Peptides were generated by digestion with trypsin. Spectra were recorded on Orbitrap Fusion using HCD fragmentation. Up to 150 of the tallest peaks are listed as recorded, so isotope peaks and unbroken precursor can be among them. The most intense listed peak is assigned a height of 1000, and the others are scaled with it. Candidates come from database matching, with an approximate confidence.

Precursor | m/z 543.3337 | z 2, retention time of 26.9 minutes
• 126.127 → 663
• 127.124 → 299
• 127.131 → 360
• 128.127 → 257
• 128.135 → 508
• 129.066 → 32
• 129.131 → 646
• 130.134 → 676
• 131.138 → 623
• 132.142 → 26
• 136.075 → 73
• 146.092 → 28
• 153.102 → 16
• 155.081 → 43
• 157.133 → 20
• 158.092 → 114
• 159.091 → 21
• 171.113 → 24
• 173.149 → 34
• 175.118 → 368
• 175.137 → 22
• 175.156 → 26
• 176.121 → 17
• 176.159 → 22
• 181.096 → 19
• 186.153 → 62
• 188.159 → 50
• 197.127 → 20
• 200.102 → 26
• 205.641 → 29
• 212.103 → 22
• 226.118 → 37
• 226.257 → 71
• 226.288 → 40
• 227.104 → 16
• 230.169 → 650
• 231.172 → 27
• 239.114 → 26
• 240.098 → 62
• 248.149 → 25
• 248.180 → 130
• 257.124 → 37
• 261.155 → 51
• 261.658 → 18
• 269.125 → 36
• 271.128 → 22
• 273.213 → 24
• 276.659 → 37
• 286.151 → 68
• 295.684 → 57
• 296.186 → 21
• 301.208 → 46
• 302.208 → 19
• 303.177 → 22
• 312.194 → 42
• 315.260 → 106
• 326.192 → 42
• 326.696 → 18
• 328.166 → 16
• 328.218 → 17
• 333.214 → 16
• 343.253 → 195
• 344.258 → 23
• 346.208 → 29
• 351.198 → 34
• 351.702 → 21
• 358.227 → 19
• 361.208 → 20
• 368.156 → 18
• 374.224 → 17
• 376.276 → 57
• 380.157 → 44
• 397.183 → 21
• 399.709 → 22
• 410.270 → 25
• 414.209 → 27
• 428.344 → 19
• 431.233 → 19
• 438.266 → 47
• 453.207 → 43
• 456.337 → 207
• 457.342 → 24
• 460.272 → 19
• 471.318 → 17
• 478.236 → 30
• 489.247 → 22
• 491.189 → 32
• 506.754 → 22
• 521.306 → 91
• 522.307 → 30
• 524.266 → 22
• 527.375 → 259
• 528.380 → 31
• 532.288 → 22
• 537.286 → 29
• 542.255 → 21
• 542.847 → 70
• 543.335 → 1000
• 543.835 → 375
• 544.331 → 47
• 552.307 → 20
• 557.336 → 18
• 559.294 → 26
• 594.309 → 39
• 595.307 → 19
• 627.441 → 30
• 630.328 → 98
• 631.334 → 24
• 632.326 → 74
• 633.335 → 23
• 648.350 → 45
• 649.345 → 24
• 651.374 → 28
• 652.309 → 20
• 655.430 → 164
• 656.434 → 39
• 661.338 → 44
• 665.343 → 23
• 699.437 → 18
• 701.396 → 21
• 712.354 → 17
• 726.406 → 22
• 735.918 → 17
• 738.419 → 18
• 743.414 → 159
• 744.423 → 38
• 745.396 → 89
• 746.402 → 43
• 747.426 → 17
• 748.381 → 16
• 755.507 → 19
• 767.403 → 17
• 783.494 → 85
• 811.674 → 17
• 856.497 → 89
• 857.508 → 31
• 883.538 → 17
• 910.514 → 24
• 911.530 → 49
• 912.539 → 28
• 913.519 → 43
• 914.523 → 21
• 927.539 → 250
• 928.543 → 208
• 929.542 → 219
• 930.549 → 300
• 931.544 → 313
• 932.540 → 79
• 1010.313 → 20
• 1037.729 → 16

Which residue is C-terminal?
R (arginine).

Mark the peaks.
| m/z | ion |
|---|---|
| 126.127 | tag reporter |
| 127.124 | tag reporter |
| 127.131 | tag reporter |
| 128.127 | tag reporter |
| 128.135 | tag reporter |
| 129.131 | tag reporter |
| 130.134 | tag reporter |
| 131.138 | tag reporter |
| 132.142 | tag reporter 13C |
| 158.092 | y1-NH3 |
| 175.118 | y1 |
| 176.121 | y1 13C |
| 230.169 | tag ion |
| 231.172 | tag ion 13C |
| 286.151 | y2-NH3 |
| 303.177 | y2 |
| 315.260 | a1 |
| 343.253 | b1 |
| 344.258 | b1 13C |
| 414.209 | y3-NH3 |
| 428.344 | a2 |
| 431.233 | y3 |
| 456.337 | b2 |
| 457.342 | b2 13C |
| 527.375 | b3 |
| 528.380 | b3 13C |
| 543.335 | parent++ |
| 543.835 | parent++ 13C |
| 559.294 | y4 |
| 627.441 | a4 |
| 630.328 | y5 |
| 631.334 | y5 13C |
| 655.430 | b4 |
| 656.434 | b4 13C |
| 743.414 | y6 |
| 744.423 | y6 13C |
| 783.494 | b5 |

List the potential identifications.
(+229.16)-LLAQQQR
Match confidence: 99%
Runners-up: -

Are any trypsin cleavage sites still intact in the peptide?
Zero.